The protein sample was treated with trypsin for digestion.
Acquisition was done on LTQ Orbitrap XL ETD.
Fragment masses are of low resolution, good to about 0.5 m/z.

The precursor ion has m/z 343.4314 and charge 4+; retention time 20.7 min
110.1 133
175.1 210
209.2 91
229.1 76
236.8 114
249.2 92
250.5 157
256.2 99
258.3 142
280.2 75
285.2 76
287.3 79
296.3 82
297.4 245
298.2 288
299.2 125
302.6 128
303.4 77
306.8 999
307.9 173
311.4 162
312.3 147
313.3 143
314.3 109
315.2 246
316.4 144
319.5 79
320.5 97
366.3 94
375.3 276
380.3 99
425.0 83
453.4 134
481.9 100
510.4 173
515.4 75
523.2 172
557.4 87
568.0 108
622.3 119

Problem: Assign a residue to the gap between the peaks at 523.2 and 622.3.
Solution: With a residue mass of 99.1, valine (V) matches the gap of 99.1.

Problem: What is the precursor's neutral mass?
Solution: Applying (m/z − 1.00728) × 4 yields 1369.696 Da.

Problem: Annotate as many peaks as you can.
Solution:
y1 +R: 175.1
y4 +PSR: 515.4
y4++: 258.3
y5++ +P: 306.8
y6++ +H: 375.3
y7++ +V: 425.0
y8++ +G: 453.4
y9++ +G: 481.9
y10++ +G: 510.4
y11++ +D: 568.0
b6: 523.2
b7 +V: 622.3
b8++ +H: 380.3
a2: 209.2

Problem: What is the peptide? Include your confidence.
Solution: HVDGGGVHPPSRR, 99%

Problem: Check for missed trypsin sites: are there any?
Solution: 1; cleavage was missed after R12.

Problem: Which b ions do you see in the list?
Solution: b6, b7 and b8.

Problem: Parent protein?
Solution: Uncharacterized protein (ECC02_012187, A0A7J6XKU1), residues 600 to 612 (not unique: other genes encoding it, 5).

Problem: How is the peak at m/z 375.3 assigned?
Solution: You are looking at y6++ at m/z 375.3, which corresponds to the last 6 residues (HPPSRR), charge 2+.